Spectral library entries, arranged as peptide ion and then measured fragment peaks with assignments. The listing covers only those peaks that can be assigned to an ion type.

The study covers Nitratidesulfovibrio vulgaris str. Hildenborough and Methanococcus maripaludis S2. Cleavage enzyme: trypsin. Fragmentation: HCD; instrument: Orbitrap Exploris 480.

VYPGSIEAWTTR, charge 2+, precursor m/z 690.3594
m_z:136.0763, int:785, ion:immonium Y; m_z:175.1202, int:334, ion:y1+; m_z:235.1451, int:467, ion:a2+; m_z:245.1322, int:324, ion:b2-H2O+; m_z:559.2884, int:1000, ion:y10++; m_z:563.2944, int:197, ion:y4+; m_z:634.3350, int:449, ion:y5+; m_z:763.3790, int:619, ion:y6+; m_z:963.4908, int:220, ion:y8+; m_z:1020.5179, int:472, ion:y9+
m_z:1117.5663, int:667, ion:y10+
Chance of being right: 99%

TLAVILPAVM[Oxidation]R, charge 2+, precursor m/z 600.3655
m_z:104.0536, int:178, ion:immonium M; m_z:175.1200, int:412, ion:y1+; m_z:187.1449, int:950, ion:a2+; m_z:215.1400, int:873, ion:b2+; m_z:284.1987, int:168, ion:internal-LAV; m_z:286.1773, int:886, ion:b3+; m_z:385.2471, int:386, ion:b4+; m_z:525.3188, int:572, ion:y5-CH4SO+; m_z:589.3140, int:1000, ion:y5+; m_z:638.3993, int:369, ion:y6-CH4SO+
m_z:702.4002, int:542, ion:y6+; m_z:751.4878, int:599, ion:y7-CH4SO+; m_z:815.4860, int:725, ion:y7+; m_z:850.5496, int:175, ion:y8-CH4SO+; m_z:921.5989, int:374, ion:y9-CH4SO+; m_z:985.5950, int:489, ion:y9+
Chance of being right: 99%